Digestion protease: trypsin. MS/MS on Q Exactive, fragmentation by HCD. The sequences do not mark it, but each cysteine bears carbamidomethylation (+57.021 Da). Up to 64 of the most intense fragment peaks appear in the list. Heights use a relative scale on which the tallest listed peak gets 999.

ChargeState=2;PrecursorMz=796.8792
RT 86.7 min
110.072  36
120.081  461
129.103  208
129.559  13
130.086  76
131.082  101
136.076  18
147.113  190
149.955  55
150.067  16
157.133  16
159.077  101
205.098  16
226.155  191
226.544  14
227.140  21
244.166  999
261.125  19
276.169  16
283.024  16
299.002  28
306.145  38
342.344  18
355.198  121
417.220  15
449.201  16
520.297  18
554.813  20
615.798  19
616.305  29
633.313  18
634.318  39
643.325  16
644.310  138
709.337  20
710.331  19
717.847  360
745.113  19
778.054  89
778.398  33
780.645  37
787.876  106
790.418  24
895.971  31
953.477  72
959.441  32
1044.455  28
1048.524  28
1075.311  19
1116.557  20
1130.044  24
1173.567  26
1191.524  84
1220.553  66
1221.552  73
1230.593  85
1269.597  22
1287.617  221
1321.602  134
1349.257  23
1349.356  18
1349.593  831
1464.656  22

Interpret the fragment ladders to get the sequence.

From precursor m/z 796.8792 and charge 2+, the neutral mass comes to 1591.744 Da.

The y series goes from the C-terminus, and its starting value is water plus a proton (19.018):
y1 147.113: +128.095 = K
y2 244.166: +97.053 = P
y 634.318: +390.152 = a gap, left open
y 790.418: +156.100 = R
y 953.477: +163.059 = Y
y 1116.557: +163.080 = Y
y 1173.567: +57.010 = G
y 1230.593: +57.026 = G
y 1287.617: +57.024 = G
Step from the final y ion to the whole peptide (MH+): 305.13 = a gap, left open

b ladder, read from the N-terminal end, beginning with a proton (1.007):
b2 159.077: +158.070 = a mass that would fit A + S, or G + T
b3 306.145: +147.068 = F
b 959.441: +653.296 = a gap, left open
b 1220.553: +261.112 = a mass that would fit F + N
b 1349.593: +129.040 = E
End of the b ladder to MH+ - H2O: 225.15 = a mass that would fit K + P

From these steps alone: [158.070 Da]FGGGYYR[261.112 Da]EPK.

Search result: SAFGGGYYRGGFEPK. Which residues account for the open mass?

158.070 = SA (calculated 158.069)
261.112 = GGF (calculated 261.111)
Its calculated mass is 1591.742 Da, and the precursor gives 1591.744.

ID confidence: 99%
Ion assignments:
Imm-F 120.081
y1-H2O 129.103
y1-NH3 130.086
a2 131.082
Imm-Y 136.076
y1 147.113
b2 159.077
int. FG 205.098
y2-H2O 226.155
y2-NH3 227.140
y2 244.166
b3 306.145
y3-H2O 355.198
y11 2+ 615.798
y6-H2O 616.305
y6 634.318
y12 2+ 644.310
y13-NH3 2+ 709.337
y13 2+ 717.847
parent-H2O 2+ 787.876
y7 790.418
y8 953.477
b9 959.441
y9 1116.557
y10 1173.567
b12 1220.553
b12 M+1 1221.552
y11 1230.593
y12-H2O 1269.597
y12 1287.617
a13 1321.602
b13 1349.593